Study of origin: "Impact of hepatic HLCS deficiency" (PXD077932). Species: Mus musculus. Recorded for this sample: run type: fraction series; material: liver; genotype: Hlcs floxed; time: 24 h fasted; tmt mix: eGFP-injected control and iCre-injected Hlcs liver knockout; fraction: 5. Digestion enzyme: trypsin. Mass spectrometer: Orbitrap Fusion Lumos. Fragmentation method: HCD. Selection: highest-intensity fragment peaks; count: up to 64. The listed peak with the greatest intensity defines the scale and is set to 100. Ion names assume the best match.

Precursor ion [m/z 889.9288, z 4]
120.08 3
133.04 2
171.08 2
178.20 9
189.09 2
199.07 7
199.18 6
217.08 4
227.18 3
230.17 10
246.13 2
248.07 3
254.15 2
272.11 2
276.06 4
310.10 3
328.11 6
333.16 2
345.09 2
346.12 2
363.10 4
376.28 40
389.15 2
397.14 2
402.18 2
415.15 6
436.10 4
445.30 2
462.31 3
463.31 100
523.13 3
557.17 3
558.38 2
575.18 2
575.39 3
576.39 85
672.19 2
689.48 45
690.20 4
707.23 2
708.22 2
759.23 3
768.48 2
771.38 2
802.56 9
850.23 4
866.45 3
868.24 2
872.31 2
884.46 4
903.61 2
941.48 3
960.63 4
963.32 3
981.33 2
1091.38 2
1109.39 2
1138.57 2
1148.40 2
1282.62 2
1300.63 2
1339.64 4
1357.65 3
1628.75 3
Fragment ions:
376.28 y1 +K(+229.16)
463.31 y2 +S
576.39 y3 +I
689.48 y4 +L
802.56 y5 +L
903.61 y6 +T
960.63 y7 +G
217.08 b2 +ES
346.12 b3 +E
708.22 b6 +SC(+57.02)D
868.24 b7 +C(+57.02)
981.33 b8 +L
1109.39 b9 +Q
445.30 y2-H2O
558.38 y3-H2O
199.07 b2-H2O
328.11 b3-H2O
415.15 b4-H2O
575.18 b5-H2O
690.20 b6-H2O
850.23 b7-H2O
963.32 b8-H2O
1091.38 b9-H2O
1148.40 b10-H2O
189.09 a2
199.18 int. LL-CO
227.18 int. LL
248.07 int. SC(+57.02)
276.06 int. C(+57.02)D
333.16 int. QGF
345.09 int. SC(+57.02)D-H2O
363.10 int. SC(+57.02)D
389.15 int. DC(+57.02)L
402.18 int. C(+57.02)LQ
436.10 int. C(+57.02)DC(+57.02)
523.13 int. SC(+57.02)DC(+57.02)
120.08 imm. F
133.04 imm. C(cam)
230.17 intact tag
Best candidate: ESESC(+57.02)DC(+57.02)LQGFQLTHSLGGGTGSGMGTLLISK(+229.16)
Confidence in the match: 90%
Next best: none close
Theoretical neutral mass: 3555.6847 Da | Precursor error: +0.4 ppm | Bonds covered: 13 of 31 | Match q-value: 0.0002 | Order not shown by the fragments: E1-S2, S4-D6, G10-M25